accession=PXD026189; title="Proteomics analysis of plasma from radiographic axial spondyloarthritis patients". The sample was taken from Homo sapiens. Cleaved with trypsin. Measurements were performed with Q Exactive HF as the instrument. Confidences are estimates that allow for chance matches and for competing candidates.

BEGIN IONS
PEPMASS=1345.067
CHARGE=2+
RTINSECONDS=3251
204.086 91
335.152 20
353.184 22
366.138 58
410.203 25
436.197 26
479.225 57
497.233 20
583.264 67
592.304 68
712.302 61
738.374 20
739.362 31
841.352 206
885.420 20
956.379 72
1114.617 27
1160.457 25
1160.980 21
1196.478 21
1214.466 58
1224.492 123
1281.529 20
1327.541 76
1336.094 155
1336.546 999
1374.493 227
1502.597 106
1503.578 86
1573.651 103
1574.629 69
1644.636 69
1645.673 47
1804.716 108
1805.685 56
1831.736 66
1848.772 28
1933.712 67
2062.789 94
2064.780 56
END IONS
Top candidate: QLGAGSIEEC(cam)AAKC(cam)EEDEEFTC(cam)R
Posterior probability: 99%
Modifications: carbamidomethylation on C10, carbamidomethylation on C14 and carbamidomethylation on C22; Monoisotopic mass: 2688.1102 Da; Share of listed intensity explained: 75%; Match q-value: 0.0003; Protein: Plasminogen (PLG, P00747); Organism: Homo sapiens; Measured neutral mass: 2688.119 Da
Ions assigned: y2+ (335.15), b4-NH3+ (353.18), b5-NH3+ (410.20), y3+ (436.20), b6-NH3+ (497.23), y4+ (583.26), y5+ (712.30), b8-H2O+ (738.37), b8-NH3+ (739.36), y6+ (841.35), b9+ (885.42), y7+ (956.38), y19++ (1160.46), y9+ (1214.47), y21++ (1224.49), prec-NH3++ (1336.55), y10+ (1374.49), y11+ (1502.60), y12+ (1573.65), y13+ (1644.64), y14+ (1804.72), b17-NH3+ (1831.74), b17+ (1848.77), y15+ (1933.71), y16+ (2062.79)